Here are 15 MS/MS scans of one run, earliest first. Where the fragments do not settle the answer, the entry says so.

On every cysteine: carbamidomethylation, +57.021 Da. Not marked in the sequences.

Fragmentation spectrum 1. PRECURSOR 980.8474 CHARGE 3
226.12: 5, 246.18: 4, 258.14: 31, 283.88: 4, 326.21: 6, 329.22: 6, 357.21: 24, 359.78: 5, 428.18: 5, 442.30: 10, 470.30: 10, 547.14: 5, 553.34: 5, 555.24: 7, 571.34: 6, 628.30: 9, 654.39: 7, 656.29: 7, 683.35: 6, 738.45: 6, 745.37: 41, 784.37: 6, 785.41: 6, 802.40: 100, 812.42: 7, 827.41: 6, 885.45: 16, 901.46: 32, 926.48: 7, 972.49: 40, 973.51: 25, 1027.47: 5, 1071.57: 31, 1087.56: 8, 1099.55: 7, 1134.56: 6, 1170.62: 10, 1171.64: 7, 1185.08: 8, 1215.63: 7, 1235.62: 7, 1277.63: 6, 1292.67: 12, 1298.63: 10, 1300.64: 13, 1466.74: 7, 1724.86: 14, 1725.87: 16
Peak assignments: 226.12 internal PQ | 246.18 y2 | 258.14 b3 | 329.22 a4 | 357.21 b4 | 442.30 a5 | 470.30 b5 | 553.34 b6-H2O | 571.34 b6 | 654.39 b7-H2O | 745.37 y7 | 784.37 y8-H2O | 785.41 b15++ | 802.40 y8 | 812.42 b16-NH3++ | 885.45 b17++ | 901.46 y9 | 926.48 b18-NH3++ | 972.49 y10 | 1071.57 y11 | 1087.56 b11 | 1134.56 y22++ | 1170.62 y12 | 1185.08 y23++ | 1235.62 y24++ | 1724.86 y17 | 1725.87 y17 M+1
Potential peptides:
* SGIVLTTASQEKPQEAEVVAVGPGTDEVK with an M+1 precursor, confident, 99%
Share of listed intensity explained: 74%; Protein match: Co-chaperonin GroES (groS, B0MGN9); Precursor neutral mass: 2939.520 Da (M+1 peak); Order not fixed by the main ion series: S1-I3, A8-E11, P13-E15, A16-E17, P23-E27, V28-K29

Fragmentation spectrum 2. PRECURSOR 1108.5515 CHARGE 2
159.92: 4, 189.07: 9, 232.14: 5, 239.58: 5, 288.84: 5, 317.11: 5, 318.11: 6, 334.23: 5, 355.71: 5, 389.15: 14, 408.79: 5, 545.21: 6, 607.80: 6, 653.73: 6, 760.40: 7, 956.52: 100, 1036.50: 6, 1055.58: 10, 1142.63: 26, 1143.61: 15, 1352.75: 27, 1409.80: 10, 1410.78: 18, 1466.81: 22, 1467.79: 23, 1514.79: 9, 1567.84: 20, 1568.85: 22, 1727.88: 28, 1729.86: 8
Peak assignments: 189.07 b2 | 232.14 y2 | 318.11 b3 | 389.15 b4 | 760.40 y7 | 956.52 y9 | 1055.58 y10 | 1142.63 y11 | 1352.75 y13 | 1466.81 y15 | 1567.84 y16 | 1568.85 y16 M+1 | 1727.88 y17
Potential peptides:
* GMEAVCTGGPISVPVGEQTLGR with an M+1 precursor, confident, 99%
Share of listed intensity explained: 68%; Protein match: ATP synthase subunit beta (atpD, B0MFM5); Precursor neutral mass: 2215.088 Da (M+1 peak); Order not fixed by the main ion series: G1-M2, P10-I11, P14-V15, G16-L20, G21-R22

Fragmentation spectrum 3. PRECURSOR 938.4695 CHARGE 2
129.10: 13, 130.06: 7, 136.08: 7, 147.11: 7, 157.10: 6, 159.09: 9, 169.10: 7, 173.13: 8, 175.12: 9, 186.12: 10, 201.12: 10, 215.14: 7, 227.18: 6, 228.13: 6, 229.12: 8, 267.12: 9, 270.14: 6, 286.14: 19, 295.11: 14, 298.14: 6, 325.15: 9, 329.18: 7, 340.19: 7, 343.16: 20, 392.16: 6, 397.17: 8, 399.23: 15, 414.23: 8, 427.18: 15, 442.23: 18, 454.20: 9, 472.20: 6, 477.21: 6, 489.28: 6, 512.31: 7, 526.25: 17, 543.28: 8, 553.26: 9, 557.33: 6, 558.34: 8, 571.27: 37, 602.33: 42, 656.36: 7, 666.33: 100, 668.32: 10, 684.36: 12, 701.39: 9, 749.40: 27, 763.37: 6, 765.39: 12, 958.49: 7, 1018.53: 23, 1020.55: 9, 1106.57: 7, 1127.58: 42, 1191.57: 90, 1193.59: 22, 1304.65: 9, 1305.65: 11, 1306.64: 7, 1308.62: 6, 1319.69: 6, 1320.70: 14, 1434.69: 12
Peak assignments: 129.10 y1-H2O | 147.11 y1 | 286.14 b3 | 298.14 internal PAE | 325.15 b4-H2O | 340.19 internal EIP | 343.16 b4 | 392.16 internal PFM[Oxidation] | 399.23 internal LGVE | 414.23 a5 | 427.18 internal PAEE | 442.23 b5 | 526.25 internal PAEEV | 543.28 a6 | 553.26 b6-H2O | 571.27 b6 | 602.33 y5-CH4SO | 656.36 a7 | 666.33 y5 | 684.36 b7 | 701.39 y6-CH4SO | 765.39 y6 | 1127.58 y10-CH4SO | 1191.57 y10 | 1304.65 y11 | 1305.65 y11 M+1 | 1306.64 b13
Potential peptides:
* GDLGVEIPAEEVPFM[Oxidation]QK with an M+1 precursor, fairly confident, 95%
Share of listed intensity explained: 62%; Protein match: Pyruvate kinase (pyk, B0M9Z8); Precursor neutral mass: 1874.924 Da (M+1 peak); Order not fixed by the main ion series: G1-L3, P8-E11, F14-Q16

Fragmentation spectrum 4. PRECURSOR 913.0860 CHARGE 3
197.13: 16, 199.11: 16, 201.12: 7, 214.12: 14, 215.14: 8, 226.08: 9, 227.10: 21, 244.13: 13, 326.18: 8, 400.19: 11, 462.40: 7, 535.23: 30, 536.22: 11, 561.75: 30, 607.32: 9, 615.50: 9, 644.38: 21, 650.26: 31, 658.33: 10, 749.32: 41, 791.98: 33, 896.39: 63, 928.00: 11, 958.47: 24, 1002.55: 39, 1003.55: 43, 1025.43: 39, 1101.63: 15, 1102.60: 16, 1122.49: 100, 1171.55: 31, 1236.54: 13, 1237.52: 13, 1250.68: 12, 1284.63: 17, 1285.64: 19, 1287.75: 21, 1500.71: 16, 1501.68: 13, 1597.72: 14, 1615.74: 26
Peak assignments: 199.11 internal PE-CO | 201.12 internal LS | 214.12 b2 | 227.10 internal PE | 400.19 b4 | 535.23 y4 | 561.75 y9++ | 650.26 y5 | 749.32 y6 | 896.39 y7 | 1025.43 y8 | 1122.49 y9 | 1171.55 b11 | 1236.54 y10 | 1284.63 b12 | 1285.64 b12 M+1 | 1500.71 b14 | 1597.72 b15-NH3
Potential peptides:
* NVDAIHPGYGFLSENPEFVDACER with an M+1 precursor, leaning, 80%
* NVDAIHPGYGFLSEN[Deamidated]PEFVDACER, doubtful, 5%
Either deamidation, or the instrument picked a heavier isotope.
Protein match: Pyruvate carboxylase (pyc, B0MJ44); Precursor neutral mass: 2736.236 Da (M+1 peak)

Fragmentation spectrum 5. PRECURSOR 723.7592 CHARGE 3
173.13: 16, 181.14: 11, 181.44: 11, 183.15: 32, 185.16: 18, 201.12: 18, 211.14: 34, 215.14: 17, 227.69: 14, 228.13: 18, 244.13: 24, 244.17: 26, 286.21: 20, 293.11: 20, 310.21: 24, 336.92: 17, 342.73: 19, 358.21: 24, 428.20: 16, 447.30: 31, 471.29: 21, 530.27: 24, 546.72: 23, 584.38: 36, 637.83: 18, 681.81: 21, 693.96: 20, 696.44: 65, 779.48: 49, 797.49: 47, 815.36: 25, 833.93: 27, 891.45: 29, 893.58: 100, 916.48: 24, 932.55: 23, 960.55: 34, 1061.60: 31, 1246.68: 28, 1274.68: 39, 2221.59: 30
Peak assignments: 183.15 internal PL-CO | 211.14 internal PL | 228.13 internal IN | 244.17 y2 | 293.11 internal YE | 310.21 internal PLV | 358.21 y3 | 447.30 y8++ | 471.29 y4 | 584.38 y5 | 637.83 b11++ | 696.44 b6 | 779.48 b7-H2O | 797.49 b7 | 893.58 y8 | 932.55 a8 | 960.55 b8 | 1246.68 a11 | 1274.68 b11
Potential peptides:
* RLVVIDTYEGQPLVLINPK with an M+2 precursor, fairly confident, 90%
Share of listed intensity explained: 59%; Protein match: Peptide deformylase (def, B0MGA2); Precursor neutral mass: 2168.256 Da (M+2 peak); Order not fixed by the main ion series: R1-D6, E9-Q11, P12-V14, P18-K19

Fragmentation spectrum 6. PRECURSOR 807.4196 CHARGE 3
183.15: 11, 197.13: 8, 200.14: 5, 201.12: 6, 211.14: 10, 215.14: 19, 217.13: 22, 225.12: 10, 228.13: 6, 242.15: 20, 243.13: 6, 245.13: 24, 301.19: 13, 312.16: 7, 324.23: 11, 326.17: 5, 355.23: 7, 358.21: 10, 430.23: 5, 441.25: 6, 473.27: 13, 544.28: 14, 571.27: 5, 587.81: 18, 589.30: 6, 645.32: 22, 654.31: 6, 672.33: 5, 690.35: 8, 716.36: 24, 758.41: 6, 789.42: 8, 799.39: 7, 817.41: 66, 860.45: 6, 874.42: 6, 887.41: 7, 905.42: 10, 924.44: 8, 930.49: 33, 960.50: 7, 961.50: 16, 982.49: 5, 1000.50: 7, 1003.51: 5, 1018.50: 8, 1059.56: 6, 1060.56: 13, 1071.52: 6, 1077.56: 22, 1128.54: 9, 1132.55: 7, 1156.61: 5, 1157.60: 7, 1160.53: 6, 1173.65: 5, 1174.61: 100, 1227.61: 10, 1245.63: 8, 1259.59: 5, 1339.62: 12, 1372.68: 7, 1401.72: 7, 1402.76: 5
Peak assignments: 183.15 internal LP-CO | 200.14 internal NI-CO | 201.12 internal LS | 211.14 internal LP | 215.14 a2 | 217.13 internal PF-CO | 225.12 b2-H2O | 228.13 internal NI | 243.13 b2 | 245.13 internal PF | 301.19 y3 | 312.16 b3-H2O | 358.21 internal LPF | 430.23 y4 | 544.28 y5 | 571.27 b6-H2O | 587.81 y11++ | 645.32 y6 | 672.33 b7-H2O | 716.36 y7 | 799.39 y8-H2O | 817.41 y8 | 887.41 b9-H2O | 905.42 b9 | 930.49 y9 | 1000.50 b10-H2O | 1018.50 b10 | 1077.56 y10 | 1132.55 b11 | 1156.61 y11-H2O | 1174.61 y11 | 1245.63 b12
Potential peptides:
* ELSSATTTNINLPFITATNEGPK with an M+1 precursor, confident, 99%
Share of listed intensity explained: 67%; Protein match: Chaperone protein DnaK (dnaK, B0ME07); Precursor neutral mass: 2419.237 Da (M+1 peak); Order not fixed by the main ion series: E1-L2, S3-N9, G21-K23

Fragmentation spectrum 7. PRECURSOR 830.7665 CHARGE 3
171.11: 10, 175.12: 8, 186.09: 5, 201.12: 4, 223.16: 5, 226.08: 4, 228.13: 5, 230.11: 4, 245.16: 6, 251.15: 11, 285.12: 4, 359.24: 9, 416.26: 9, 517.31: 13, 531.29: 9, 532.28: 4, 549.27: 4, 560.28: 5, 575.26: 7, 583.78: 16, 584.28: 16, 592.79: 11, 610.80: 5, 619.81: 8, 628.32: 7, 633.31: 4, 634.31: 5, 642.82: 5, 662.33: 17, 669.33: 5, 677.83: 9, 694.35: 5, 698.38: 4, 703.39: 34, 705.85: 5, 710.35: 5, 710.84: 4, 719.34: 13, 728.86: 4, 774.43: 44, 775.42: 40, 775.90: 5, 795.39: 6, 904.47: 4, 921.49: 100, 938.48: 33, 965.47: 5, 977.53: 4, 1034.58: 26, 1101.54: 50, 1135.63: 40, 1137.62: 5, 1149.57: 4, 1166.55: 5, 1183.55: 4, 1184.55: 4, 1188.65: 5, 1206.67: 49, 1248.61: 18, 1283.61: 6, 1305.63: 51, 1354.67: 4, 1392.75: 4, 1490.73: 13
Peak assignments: 171.11 internal VA | 175.12 y1 | 223.16 a2 | 230.11 internal TGA | 251.15 b2 | 359.24 y3 | 416.26 y4 | 517.31 y5 | 549.27 b10++ | 583.78 b11-H2O++ | 584.28 b11-NH3++ | 592.79 b11++ | 633.31 b12-H2O++ | 669.33 b13-NH3++ | 677.83 b13++ | 694.35 b6 | 703.39 y6 | 719.34 b14-H2O++ | 774.43 y7 | 775.90 b15-H2O++ | 795.39 b7 | 904.47 y8-NH3 | 921.49 y8 | 965.47 b9-H2O | 1034.58 y9 | 1101.54 b21++ | 1135.63 y10 | 1149.57 b22-NH3++ | 1166.55 b11-H2O | 1184.55 b11 | 1188.65 y11-H2O | 1206.67 y11 | 1283.61 b12 | 1354.67 b13 | 1392.75 y13
Potential peptides:
* HLKGEETSTNSVATIFAWTGALR with an M+1 precursor, confident, 99%
Share of listed intensity explained: 65%; Protein match: Isocitrate dehydrogenase [NADP] (ANACAC_00151, B0M9I3); Precursor neutral mass: 2489.278 Da (M+1 peak); Order not fixed by the main ion series: H1-L2, K3-E6, S8-N10

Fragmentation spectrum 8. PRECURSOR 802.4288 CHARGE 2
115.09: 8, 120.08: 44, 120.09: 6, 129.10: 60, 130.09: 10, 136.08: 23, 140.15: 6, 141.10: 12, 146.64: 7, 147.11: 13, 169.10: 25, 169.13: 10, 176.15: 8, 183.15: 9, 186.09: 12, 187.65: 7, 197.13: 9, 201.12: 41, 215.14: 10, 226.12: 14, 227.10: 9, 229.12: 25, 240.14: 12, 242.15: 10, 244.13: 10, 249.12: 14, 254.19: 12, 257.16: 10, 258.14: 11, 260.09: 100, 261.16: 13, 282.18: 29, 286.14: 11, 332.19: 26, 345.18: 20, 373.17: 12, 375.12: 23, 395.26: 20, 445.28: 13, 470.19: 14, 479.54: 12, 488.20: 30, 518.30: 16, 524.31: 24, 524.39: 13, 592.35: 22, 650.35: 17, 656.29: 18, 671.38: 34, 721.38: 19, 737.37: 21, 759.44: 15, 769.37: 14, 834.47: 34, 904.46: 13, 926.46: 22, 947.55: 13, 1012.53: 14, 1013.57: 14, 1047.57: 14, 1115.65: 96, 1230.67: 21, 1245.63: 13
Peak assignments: 120.08 immonium F | 129.10 y1-H2O | 130.09 y1-NH3 | 141.10 internal PA-CO | 147.11 y1 | 169.10 internal PA | 186.09 internal AN | 201.12 internal DL-CO | 229.12 internal DL | 244.13 y2-NH3 | 260.09 b3 | 261.16 y2 | 282.18 internal PAI | 286.14 internal GDL | 332.19 y3 | 345.18 a4 | 373.17 b4 | 395.26 internal PAIL | 445.28 y4 | 470.19 b5-H2O | 488.20 b5 | 524.31 internal PAILE | 592.35 y5 | 656.29 b7 | 671.38 internal PAILEF | 721.38 y6 | 769.37 b8 | 834.47 y7 | 947.55 y8 | 1115.65 y10 | 1230.67 y11
Potential peptides:
* SGDLDPAILEFIANK with an M+1 precursor, confident, 99%
Share of listed intensity explained: 67%; Protein match: Acetate kinase (ackA, B0M9X0); Precursor neutral mass: 1602.843 Da (M+1 peak); Order not fixed by the main ion series: S1-D3, P6-A7

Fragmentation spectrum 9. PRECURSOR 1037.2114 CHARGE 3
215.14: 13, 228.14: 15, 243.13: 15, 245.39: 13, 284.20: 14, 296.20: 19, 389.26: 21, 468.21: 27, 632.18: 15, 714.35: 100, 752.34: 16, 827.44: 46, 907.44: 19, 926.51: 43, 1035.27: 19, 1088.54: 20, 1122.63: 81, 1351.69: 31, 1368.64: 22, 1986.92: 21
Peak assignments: 215.14 internal LE-CO | 243.13 internal LE | 284.20 b3 | 296.20 internal PVV | 714.35 y7 | 827.44 y8 | 926.51 y9 | 1122.63 y11 | 1351.69 y14
Potential peptides:
* IIGIDLGTTNSCVAVLEGGDPVVIPNAEGAR with an M+2 precursor, tentative, 60%
Precursor neutral mass: 3108.612 Da (M+2 peak)

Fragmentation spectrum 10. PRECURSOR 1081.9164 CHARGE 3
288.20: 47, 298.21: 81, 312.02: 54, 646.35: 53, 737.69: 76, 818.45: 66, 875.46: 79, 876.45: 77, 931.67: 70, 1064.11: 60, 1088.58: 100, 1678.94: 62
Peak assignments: 298.21 b3 | 646.35 y7 | 818.45 y9 | 875.46 y10 | 1088.58 y13
Potential peptides:
* VVVLPNLYGDIITDEAAELQGGVGTAGSANIGK with an M+2 precursor, tentative, 55%
Precursor neutral mass: 3242.727 Da (M+2 peak)

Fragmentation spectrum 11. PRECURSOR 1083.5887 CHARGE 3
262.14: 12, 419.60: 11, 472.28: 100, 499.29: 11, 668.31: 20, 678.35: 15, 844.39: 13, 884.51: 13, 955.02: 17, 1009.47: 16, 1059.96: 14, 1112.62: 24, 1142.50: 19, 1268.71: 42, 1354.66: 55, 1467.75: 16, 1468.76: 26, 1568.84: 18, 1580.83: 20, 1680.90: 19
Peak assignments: 262.14 y2 | 472.28 y4 | 884.51 y8 | 1112.62 y10 | 1268.71 y12 | 1354.66 b13 | 1467.75 b14 | 1468.76 b14 M+1 | 1580.83 b15
Potential peptides:
* IVEAAAEHFGTLDILVNNAGVLDEGLLPIDK with an M+2 precursor, leaning, 80%
* IVEAAAEHFGTLDILVN[Deamidated]NAGVLDEGLLPIDK with an M+1 precursor, doubtful, 5%
Either deamidation, or the instrument picked a heavier isotope.
Protein match: Oxidoreductase, short chain dehydrogenase/reductase family protein (ANACAC_00898, B0MBV8); Precursor neutral mass: 3247.744 Da (M+2 peak)

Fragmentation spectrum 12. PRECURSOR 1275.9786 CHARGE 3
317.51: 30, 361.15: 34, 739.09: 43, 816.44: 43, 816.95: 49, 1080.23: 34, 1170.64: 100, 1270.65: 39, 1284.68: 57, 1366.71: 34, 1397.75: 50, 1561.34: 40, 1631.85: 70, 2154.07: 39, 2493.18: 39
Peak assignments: 361.15 b3 | 816.44 y15++ | 816.95 y15++ M+1 | 1170.64 y11 | 1270.65 b11-H2O | 1284.68 y12 | 1631.85 y15
Potential peptides:
* SCIITEDVLKEIEACN[Deamidated]VFAPLHNPAALIGIEACR with an M+1 precursor, doubtful, 35%
* SCIITEDVLKEIEACNVFAPLHNPAALIGIEACR with an M+2 precursor, doubtful, 25%
Either deamidation, or the instrument picked a heavier isotope.
Precursor neutral mass: 3824.914 Da (M+1 peak)

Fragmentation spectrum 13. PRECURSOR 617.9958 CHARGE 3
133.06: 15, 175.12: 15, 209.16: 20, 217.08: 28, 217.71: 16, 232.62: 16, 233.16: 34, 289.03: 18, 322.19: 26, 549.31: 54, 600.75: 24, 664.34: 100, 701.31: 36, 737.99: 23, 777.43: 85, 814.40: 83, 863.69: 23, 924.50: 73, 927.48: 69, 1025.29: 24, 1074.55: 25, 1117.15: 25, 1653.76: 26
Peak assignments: 175.12 y1 | 217.08 a2 | 322.19 y2 | 549.31 y4 | 664.34 y5 | 701.31 b7 | 777.43 y6 | 814.40 b8 | 924.50 y7 | 927.48 b9 | 1074.55 b10
Potential peptides:
* DEGGKDVLLFIDNIFR with an M+1 precursor, confident, 99%
Share of listed intensity explained: 69%; Protein match: ATP synthase subunit beta (atpD, B0MFM5); Precursor neutral mass: 1850.966 Da (M+1 peak); Order not fixed by the main ion series: D1-V7, N13-I14

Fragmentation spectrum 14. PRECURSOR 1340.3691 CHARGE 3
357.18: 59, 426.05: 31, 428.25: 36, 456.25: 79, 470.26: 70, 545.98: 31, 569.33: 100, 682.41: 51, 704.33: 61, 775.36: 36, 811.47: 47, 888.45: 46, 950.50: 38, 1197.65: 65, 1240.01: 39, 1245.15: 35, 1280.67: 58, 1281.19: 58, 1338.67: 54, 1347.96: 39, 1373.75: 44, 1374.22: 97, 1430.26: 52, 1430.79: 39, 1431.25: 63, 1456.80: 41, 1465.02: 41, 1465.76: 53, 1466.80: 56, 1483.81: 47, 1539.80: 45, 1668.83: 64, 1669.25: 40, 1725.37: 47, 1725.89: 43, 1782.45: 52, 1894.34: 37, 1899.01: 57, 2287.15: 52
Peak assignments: 357.18 internal DVAA | 428.25 a5 | 456.25 b5 | 569.33 b6 | 682.41 b7 | 704.33 y6 | 775.36 y7 | 888.45 y8 | 1197.65 y11 | 1245.15 y25++ | 1280.67 y26++ | 1430.26 y29++ | 1456.80 y30-H2O++ | 1465.76 y30++ | 1466.80 y14-NH3 | 1483.81 y14 | 1899.01 y19
Potential peptides:
* VDVAALIEEM[Oxidation]AIADAGFATTISASGLGTKPVLIAGNEEQK with an M+2 precursor, fairly confident, 90%
Share of listed intensity explained: 47%; Protein match: Acyl-CoA dehydrogenase, C-terminal domain protein (ANACAC_01346, B0MCQ4); Precursor neutral mass: 4018.085 Da (M+2 peak); Order not fixed by the main ion series: V1-A5, E8-M10, I12-D14, G16-I21, S22-L26, G27-K29, P30-L32, G35-K40

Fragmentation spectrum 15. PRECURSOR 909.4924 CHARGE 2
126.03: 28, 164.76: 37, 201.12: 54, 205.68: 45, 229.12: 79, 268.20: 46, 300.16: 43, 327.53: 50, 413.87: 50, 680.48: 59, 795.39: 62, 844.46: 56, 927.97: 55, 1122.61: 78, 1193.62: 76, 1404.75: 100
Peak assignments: 201.12 a2 | 229.12 b2 | 300.16 b3 | 795.39 y7 | 1122.61 y10
Potential peptides:
* DIANPIATILSAAMM[Oxidation]LR with an M+1 precursor, tentative, 45%
* DIANPIATILSAAM[Oxidation]MLR with an M+1 precursor, tentative, 45%
These differ only in where the modification sits.
Protein match: 3-isopropylmalate dehydrogenase (leuB, B0MCE2); Precursor neutral mass: 1816.970 Da (M+1 peak)

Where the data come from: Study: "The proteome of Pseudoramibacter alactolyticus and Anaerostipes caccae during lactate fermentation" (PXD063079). Species listed for the study: Anaerostipes caccae and Pseudoramibacter alactolyticus. The protease used was trypsin. MS/MS on Q Exactive, fragmentation by HCD.